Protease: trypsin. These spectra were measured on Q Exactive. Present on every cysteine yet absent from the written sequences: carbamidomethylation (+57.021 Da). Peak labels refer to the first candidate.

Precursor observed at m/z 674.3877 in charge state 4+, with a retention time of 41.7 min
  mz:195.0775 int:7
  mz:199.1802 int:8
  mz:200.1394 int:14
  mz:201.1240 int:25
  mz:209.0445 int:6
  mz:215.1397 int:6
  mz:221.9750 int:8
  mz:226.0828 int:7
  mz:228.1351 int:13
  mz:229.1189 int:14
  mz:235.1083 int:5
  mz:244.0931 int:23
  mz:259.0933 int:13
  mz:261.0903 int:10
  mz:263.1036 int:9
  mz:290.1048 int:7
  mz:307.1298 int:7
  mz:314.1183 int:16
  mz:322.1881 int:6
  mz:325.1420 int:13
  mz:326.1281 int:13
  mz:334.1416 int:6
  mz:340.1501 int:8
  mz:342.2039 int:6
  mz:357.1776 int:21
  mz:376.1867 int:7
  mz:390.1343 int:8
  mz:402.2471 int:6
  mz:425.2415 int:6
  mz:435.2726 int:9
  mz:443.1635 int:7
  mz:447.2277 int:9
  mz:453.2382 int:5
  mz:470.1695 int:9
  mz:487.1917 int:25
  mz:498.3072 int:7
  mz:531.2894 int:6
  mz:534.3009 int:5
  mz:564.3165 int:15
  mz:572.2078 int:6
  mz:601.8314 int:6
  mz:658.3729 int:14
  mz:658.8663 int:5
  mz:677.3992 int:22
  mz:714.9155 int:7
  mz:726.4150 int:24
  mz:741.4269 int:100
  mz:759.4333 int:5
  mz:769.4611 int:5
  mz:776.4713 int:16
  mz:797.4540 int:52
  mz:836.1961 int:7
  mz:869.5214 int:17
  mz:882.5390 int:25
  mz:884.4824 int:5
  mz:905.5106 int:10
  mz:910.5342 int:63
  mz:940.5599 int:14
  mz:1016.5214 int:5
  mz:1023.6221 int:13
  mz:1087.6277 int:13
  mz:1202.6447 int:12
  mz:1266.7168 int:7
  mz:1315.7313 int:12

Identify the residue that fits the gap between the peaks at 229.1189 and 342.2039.
Gap 113.0850: leucine or isoleucine (L/I), residue mass 113.0841.

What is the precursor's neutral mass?
It is 2693.522 Da, since (m/z − 1.00728) × 4 gives that value.

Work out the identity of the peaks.
402.2471 = y3 +LNR; 531.2894 = y4 +E; 741.4269 = y6 +PL; 869.5214 = y7 +K; 940.5599 = y8 +A; 1087.6277 = y9 +F; 1202.6447 = y10 +D; 601.8314 = y10^2; 1315.7313 = y11 +L; 658.3729 = y11^2; 714.9155 = y12^2 +I; 229.1189 = b2 +DL; 342.2039 = b3 +I; 498.3072 = b4 +R; 726.4150 = b6 +VE; 797.4540 = b7 +A; 910.5342 = b8 +I; 1023.6221 = b9 +L; 1266.7168 = b11 +NE; 884.4824 = y15-17^2; 201.1240 = a2; 769.4611 = a7; 882.5390 = a8; 200.1394 = AK internal; 226.0828 = NE-18 internal; 228.1351 = LN internal; 235.1083 = DF-28 internal; 244.0931 = NE internal; 263.1036 = DF internal; 334.1416 = DFA internal; 357.1776 = LNE internal; 376.1867 = LDF internal; 447.2277 = LDFA internal

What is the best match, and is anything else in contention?
DLIRVEAILNEILDFAKPLELNR
Chance of being right: 0.99
Not ruled out: none